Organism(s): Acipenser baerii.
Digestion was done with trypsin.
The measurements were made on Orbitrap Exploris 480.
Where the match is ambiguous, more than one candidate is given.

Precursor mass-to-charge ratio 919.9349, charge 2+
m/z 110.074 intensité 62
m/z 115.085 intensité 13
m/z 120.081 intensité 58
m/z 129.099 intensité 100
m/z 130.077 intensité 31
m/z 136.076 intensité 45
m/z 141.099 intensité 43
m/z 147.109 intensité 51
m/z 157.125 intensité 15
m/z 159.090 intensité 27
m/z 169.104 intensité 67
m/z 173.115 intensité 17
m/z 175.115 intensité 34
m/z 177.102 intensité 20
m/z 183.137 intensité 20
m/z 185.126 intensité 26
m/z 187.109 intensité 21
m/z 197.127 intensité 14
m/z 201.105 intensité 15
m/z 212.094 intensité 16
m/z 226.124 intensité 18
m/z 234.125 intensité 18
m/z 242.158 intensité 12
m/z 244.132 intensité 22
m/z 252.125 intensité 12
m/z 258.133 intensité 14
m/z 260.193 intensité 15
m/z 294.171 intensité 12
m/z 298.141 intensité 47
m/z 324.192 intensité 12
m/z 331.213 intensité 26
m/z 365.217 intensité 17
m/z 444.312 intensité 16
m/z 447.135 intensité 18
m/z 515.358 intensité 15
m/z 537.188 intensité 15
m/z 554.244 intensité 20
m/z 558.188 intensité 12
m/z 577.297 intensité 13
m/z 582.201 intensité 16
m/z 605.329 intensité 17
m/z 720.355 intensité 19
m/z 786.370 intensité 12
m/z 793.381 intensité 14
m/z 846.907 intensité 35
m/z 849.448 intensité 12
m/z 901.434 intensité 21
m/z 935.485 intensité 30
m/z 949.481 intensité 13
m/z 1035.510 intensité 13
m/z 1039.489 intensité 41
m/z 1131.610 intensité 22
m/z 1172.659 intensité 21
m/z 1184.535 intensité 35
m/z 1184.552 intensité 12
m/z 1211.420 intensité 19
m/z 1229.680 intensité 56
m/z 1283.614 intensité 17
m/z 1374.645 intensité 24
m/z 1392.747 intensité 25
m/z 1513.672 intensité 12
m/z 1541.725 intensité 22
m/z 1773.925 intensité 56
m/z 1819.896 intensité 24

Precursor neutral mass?
Taking the proton mass 1.00728 off the m/z and then multiplying by 2 gives 1837.855 Da.

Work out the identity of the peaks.
imm. Y (136.076), y2 (260.193), b3 (298.141), y4 (444.312), b4 (447.135), y5 (515.358), y11 (1172.659), b11 (1211.420), y12 (1229.680), y13 (1392.747), y14 (1541.725)

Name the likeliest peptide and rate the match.
PAEC[Methylthio]YGGTEEQLALAIK
ID confidence: 99%
Other contenders: -